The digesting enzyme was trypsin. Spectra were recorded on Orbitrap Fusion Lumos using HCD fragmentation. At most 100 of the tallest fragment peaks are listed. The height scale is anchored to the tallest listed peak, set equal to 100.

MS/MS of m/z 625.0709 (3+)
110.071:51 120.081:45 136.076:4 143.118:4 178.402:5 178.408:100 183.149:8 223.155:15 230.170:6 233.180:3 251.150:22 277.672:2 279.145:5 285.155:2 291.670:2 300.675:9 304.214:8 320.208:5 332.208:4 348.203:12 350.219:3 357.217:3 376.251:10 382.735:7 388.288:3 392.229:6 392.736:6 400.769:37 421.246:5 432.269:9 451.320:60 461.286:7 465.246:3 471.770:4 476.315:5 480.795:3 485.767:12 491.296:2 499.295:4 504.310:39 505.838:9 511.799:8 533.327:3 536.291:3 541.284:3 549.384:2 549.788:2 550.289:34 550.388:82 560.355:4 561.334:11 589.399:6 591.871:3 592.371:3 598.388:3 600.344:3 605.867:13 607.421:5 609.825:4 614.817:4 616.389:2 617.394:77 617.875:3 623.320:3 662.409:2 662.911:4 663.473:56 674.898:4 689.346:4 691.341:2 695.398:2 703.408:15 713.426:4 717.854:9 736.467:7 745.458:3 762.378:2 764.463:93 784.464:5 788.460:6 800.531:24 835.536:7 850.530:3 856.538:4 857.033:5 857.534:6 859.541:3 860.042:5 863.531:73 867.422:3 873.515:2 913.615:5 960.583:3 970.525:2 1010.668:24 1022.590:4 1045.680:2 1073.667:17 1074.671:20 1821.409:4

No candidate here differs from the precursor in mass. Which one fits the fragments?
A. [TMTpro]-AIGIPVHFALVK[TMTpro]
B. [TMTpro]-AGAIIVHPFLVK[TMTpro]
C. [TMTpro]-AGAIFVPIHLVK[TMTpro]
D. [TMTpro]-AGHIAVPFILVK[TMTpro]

C ([TMTpro]-AGAIFVPIHLVK[TMTpro]).

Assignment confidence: near certain, 99%
Ion assignments: 451.320: y1, 550.388: y2, 663.473: y3, 800.531: y4, 400.769: y4++, 913.615: y5, 1010.668: y6, 505.838: y6++, 376.251: b1, 504.310: b3, 617.394: b4, 764.463: b5, 863.531: b6, 960.583: b7, 1073.667: b8, 605.867: b9++, 662.409: b10++, 476.315: a3, 589.399: a4, 736.467: a5, 835.536: a6, 1045.680: a8, 223.155: internal-IH-CO, 251.150: internal-IH, 348.203: internal-PIH, 350.219: internal-HLV, 461.286: internal-PIHL, 560.355: internal-PIHLV, 110.071: Imm-H, 120.081: Imm-F, 1074.671: b8 M+1